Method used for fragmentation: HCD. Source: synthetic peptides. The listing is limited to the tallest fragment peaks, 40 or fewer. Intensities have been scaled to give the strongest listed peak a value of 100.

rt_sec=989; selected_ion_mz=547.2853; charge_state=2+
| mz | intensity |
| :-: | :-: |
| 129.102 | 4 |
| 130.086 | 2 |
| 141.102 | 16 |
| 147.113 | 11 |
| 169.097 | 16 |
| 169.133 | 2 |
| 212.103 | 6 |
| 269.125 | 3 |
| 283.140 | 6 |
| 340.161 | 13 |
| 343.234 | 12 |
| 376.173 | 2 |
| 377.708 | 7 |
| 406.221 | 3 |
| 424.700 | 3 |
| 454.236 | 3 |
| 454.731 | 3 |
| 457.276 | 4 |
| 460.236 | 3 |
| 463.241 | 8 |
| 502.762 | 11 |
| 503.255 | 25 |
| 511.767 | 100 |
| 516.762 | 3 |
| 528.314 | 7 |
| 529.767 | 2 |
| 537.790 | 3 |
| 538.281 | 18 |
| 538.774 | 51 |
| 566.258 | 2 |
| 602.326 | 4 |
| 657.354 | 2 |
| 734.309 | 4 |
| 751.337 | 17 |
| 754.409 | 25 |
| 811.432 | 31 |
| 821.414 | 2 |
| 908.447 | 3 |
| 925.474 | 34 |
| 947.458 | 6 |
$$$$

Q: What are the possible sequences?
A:
1) APNGPEANPVK: almost certain, 99%

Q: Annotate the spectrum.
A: 511.77 (y10^2+), 538.77 (precursor-NH3^2+), 925.47 (y9), 811.43 (y8), 503.26 (y10-NH3^2+), 754.41 (y7), 538.28 (precursor-H2O^2+), 751.34 (b8), 141.10 (a2), 169.10 (b2), 340.16 (b4), 343.23 (y3), 502.76 (y10-H2O^2+), 147.11 (y1), 463.24 (y9^2+), 528.31 (y5), 377.71 (y7^2+), 212.10 (internal PN), 947.46 (b10), 283.14 (b3), 457.28 (y4), 734.31 (b8-NH3), 129.10 (y1-H2O), 454.24 (y9-H2O^2+), 406.22 (y8^2+), 908.45 (y9-NH3), 269.13 (internal PNG), 454.73 (y9-NH3^2+), 130.09 (y1-NH3), 566.26 (b6), 657.35 (y6)